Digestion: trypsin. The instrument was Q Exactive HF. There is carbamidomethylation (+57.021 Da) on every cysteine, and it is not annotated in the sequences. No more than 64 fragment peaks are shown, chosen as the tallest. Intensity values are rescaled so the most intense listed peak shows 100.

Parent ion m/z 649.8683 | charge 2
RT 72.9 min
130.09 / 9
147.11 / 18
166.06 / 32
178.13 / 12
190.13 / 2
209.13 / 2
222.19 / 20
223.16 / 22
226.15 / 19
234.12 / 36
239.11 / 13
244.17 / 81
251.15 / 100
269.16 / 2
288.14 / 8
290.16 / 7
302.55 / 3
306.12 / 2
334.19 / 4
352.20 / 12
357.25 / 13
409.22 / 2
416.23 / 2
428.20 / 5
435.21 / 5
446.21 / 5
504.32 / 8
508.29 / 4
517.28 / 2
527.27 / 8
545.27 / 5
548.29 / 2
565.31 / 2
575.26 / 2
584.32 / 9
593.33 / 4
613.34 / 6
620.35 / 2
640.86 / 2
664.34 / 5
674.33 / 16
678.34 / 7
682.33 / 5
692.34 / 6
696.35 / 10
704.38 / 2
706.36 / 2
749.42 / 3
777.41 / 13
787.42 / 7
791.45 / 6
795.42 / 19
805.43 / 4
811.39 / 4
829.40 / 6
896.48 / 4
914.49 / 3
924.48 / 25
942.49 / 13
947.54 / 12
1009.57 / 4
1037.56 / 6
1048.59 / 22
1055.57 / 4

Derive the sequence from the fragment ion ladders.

The precursor has m/z 649.8683 and charge 2+, which gives a neutral mass of 1297.722 Da.

In the y series, reading runs from the C-terminus and begins at water plus a proton (19.018):
y1 147.11: +128.09 = K
y2 244.17: +97.06 = P
y3 357.25: +113.08 = L/I
y4 504.32: +147.07 = F
y? 791.45: +287.13 = a mass that would fit M + R, or T + W
y? 947.54: +156.09 = a mass that would fit R, or G + V
y? 1048.59: +101.05 = T
From the final y ion to the whole peptide (MH+): 250.14 = a mass that would fit H + L/I

b series, N-terminal residue first, counted from a proton (1.007):
b2 251.15: +250.14 = a mass that would fit H + L/I
b3 352.20: +101.05 = T
b4 409.22: +57.02 = G
b5 508.29: +99.07 = V
b6 565.31: +57.02 = G
b7 696.35: +131.04 = M
b8 795.42: +99.07 = V
b9 942.49: +147.07 = F
b10 1055.57: +113.08 = L/I
Final b -> MH+ less water: 225.15 = a mass that would fit K + P

These singly charged ions give only part of the sequence: <250.14>TGVGMVFLPK. I and L are not distinguished.

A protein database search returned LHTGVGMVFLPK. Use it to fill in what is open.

The gap of 250.14 is LH, calculated 250.143.
Total: 1297.722 Da calculated, 1297.722 Da from the precursor.

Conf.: very high
Peak assignments:
147.11	y1
244.17	y2
357.25	y3
504.32	y4
791.45	y7
947.54	y9
1048.59	y10
593.33	y11 2+
251.15	b2
352.20	b3
409.22	b4
508.29	b5
565.31	b6
696.35	b7
795.42	b8
942.49	b9
1055.57	b10
130.09	y1-NH3
226.15	y2-H2O
584.32	y11-H2O 2+
334.19	b3-H2O
678.34	b7-H2O
777.41	b8-H2O
924.48	b9-H2O
1037.56	b10-H2O
223.16	a2
914.49	a9
640.86	parent-H2O 2+
239.11	internal HT
288.14	internal VGM
435.21	internal GMVF